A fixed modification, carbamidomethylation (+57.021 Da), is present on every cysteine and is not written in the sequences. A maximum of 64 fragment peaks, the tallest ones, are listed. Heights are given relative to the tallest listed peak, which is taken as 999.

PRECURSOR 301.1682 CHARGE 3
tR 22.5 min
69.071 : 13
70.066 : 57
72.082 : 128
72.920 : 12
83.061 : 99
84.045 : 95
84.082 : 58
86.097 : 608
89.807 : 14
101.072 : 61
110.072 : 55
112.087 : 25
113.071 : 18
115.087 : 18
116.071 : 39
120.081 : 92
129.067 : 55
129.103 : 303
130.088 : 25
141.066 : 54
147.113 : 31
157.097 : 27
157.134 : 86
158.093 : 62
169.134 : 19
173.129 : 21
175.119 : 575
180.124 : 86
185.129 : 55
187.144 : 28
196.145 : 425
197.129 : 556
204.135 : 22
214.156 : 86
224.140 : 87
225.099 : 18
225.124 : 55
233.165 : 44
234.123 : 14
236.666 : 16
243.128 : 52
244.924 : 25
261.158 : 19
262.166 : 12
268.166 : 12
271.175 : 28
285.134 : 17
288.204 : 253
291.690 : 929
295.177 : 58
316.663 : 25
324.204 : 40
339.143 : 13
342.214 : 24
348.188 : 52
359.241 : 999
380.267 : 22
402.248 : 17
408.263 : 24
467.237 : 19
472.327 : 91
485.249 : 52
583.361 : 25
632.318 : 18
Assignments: 72.082 (imm V); 84.082 (imm K-NH3); 86.097 (imm L/I); 110.072 (imm H); 120.081 (imm F); 129.103 (a2); 130.088 (y1-NH3); 147.113 (y1); 157.097 (b2); 204.135 (y2); 234.123 (y5-H2O 2+); 243.128 (y5 2+); 261.158 (y3); 316.663 (y6 2+); 339.143 (HSGG internal); 348.188 (y4); 467.237 (y5-H2O); 485.249 (y5); 632.318 (y6)
Interpretation: GVLFHSGGK (0.99)
Matched intensity: 23% | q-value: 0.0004 | Precursor neutral mass: 900.483 Da | Order taken from the database: G1-V2

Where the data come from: The biological source of the sample is Homo sapiens. The study maps proteins released by human myeloid cells undergoing TNF-induced apoptosis or necroptosis using label-free proteomics in time-course experiments. These runs are total proteomes of cells treated with vehicle, a caspase inhibitor, or TNF plus a SMAC mimetic for 1 to 7 hours. Sample details: treatment: vehicle (DMSO); time: 7 h; method: label-free. Proteolytic enzyme: trypsin. For these spectra the fragmentation method was HCD.